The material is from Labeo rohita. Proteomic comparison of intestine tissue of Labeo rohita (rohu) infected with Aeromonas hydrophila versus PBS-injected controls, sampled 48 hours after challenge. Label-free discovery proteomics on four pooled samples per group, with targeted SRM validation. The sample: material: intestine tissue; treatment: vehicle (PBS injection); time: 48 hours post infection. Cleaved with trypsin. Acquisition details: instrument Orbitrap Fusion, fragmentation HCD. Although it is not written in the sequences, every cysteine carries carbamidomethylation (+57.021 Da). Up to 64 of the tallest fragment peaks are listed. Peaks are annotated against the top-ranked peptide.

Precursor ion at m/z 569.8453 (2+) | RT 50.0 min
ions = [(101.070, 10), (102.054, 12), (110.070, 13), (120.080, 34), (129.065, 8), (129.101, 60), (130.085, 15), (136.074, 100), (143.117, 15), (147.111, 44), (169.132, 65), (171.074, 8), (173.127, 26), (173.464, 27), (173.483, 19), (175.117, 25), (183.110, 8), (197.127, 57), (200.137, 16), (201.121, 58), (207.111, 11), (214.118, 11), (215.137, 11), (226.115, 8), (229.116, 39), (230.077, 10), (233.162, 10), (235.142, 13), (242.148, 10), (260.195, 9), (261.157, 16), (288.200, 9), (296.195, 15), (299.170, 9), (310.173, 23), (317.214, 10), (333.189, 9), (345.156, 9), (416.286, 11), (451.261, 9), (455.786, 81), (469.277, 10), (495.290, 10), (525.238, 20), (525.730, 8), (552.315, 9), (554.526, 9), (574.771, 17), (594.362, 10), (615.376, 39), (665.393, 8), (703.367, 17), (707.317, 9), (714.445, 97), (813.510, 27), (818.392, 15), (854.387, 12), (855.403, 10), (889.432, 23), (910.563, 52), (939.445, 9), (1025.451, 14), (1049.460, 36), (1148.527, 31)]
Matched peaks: y1 at 147.111; y3 at 317.214; y4 at 416.286; y6 at 615.376; y7 at 714.445; y8 at 813.510; y9 at 910.563; y9²⁺ at 455.786; b2 at 229.116; y1-H2O at 129.101; y1-NH3 at 130.085; a2 at 201.121; PVV internal at 296.195; VAQ internal at 299.170; PVVAQ internal at 495.290; immonium Q at 101.070; immonium E at 102.054
Sequences that fit:
- VEPVVAQVAVK	almost certain, 99%
Modified residues: none
Molecular formula: C52H91N13O15
Calculated mass: 1137.6758 Da
Mass error: +0.3 ppm
Bond coverage: 7 of 10
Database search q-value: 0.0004
Residues whose order the peaks leave open: V1-E2, A6-Q7, A9-V10